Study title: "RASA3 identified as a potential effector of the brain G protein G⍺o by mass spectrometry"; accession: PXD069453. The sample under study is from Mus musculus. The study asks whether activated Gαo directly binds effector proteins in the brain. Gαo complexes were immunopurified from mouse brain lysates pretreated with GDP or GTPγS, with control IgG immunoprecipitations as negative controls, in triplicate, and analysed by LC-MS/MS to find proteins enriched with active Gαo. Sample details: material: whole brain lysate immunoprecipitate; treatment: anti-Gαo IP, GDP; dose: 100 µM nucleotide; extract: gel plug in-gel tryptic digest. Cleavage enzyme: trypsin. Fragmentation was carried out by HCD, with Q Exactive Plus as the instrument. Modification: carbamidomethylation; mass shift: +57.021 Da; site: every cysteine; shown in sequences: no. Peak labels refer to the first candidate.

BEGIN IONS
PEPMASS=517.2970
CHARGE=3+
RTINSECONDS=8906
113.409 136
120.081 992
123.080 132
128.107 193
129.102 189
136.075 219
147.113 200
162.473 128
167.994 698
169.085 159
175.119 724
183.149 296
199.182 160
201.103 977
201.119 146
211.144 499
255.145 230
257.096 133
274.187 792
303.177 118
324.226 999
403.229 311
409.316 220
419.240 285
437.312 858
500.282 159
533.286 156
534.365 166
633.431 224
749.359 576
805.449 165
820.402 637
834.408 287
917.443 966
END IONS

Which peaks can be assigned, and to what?
mz,ion
175.119,y1 +R
419.240,y3 +PF
533.286,y4 +N
749.359,y6 +SE
820.402,y7 +A
917.443,y8 +P
211.144,b2 +PL
324.226,b3 +I
437.312,b4 +I
534.365,b5 +P
633.431,b6 +V
183.149,a2
409.316,a4
120.081,Imm-F

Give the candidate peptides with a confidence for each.
PLIIPVPASENPFR, 0.99

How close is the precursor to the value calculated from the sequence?
Compared with the calculated m/z (517.2961), the error amounts to +1.8 ppm.

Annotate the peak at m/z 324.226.
The peak at m/z 324.226 is the ion b3, which here means the first 3 residues (PLI), charge 1+.